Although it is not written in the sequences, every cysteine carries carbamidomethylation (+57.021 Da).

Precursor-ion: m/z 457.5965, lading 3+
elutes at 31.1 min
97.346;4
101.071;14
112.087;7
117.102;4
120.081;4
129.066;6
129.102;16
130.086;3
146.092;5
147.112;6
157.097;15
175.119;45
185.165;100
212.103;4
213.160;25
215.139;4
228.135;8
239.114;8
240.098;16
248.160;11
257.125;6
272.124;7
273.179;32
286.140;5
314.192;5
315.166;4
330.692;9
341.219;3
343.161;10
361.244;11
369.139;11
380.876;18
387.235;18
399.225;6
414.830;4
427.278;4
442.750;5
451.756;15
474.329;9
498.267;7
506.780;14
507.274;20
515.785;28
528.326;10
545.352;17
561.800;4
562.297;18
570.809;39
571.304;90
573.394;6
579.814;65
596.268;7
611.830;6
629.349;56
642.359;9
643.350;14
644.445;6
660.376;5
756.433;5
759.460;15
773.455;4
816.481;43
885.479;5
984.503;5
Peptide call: IVQQEIDTIRR
Reliability: 99%
Modified residues: none; Elemental formula: C58H103N19O19; Calculated mass: 1369.7678 Da; Error: -0.1 ppm; Backbone bonds with an ion: 8 of 10; Precursor neutral mass: 1369.768 Da; Order not shown by the fragments: T8-R10
Marked peaks: imm Q (101.071); imm R-NH3 (112.087); y(1)+ (175.119); a(2)+ (185.165); b(2)+ (213.160); internal TI (215.139); internal VQ (228.135); internal QQ (257.125); y(4)++ (273.179); y(2)-NH3+ (314.192); y(5)++ (330.692); b(3)+ (341.219); y(6)++ (387.235); y(3)-NH3+ (427.278); y(7)-H2O++ (442.750); y(7)++ (451.756); y(8)-H2O++ (506.780); y(8)-NH3++ (507.274); y(8)++ (515.785); y(4)-NH3+ (528.326); y(4)+ (545.352); y(9)-H2O++ (570.809); y(9)-NH3++ (571.304); y(9)++ (579.814); y(10)++ (629.349); y(5)-NH3+ (643.350); y(5)+ (660.376); y(6)-NH3+ (756.433); y(6)+ (773.455); y(7)-NH3+ (885.479)
Another precursor seems to contribute: VGDAVIITK (2+), giving y(1)+ (147.112); b(2)+ (157.097); y(2)+ (248.160); b(3)+ (272.124); b(4)+ (343.161); y(3)+ (361.244); y(4)+ (474.329); y(5)+ (573.394); y(7)+ (759.460); y(8)+ (816.481)

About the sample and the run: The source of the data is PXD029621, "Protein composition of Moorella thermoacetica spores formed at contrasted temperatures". Sample from Moorella thermoacetica ATCC 39073. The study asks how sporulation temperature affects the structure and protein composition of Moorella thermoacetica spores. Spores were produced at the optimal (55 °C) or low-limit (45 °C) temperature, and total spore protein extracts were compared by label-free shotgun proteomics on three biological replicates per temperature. Spores lysed by bead beating, proteins given a short SDS-PAGE migration and in-gel trypsin digestion; nanoLC C18 75-min gradient on a Q Exactive Plus, data-dependent HCD, label-free spectral counting. Conditions of this sample: strain: ATCC 39073; material: spores; treatment: sporulation at 55 °C; medium: meat liver agar; extract: total spore protein extract. The protease used was trypsin. Spectra were acquired by HCD fragmentation; the instrument was Exactive Plus.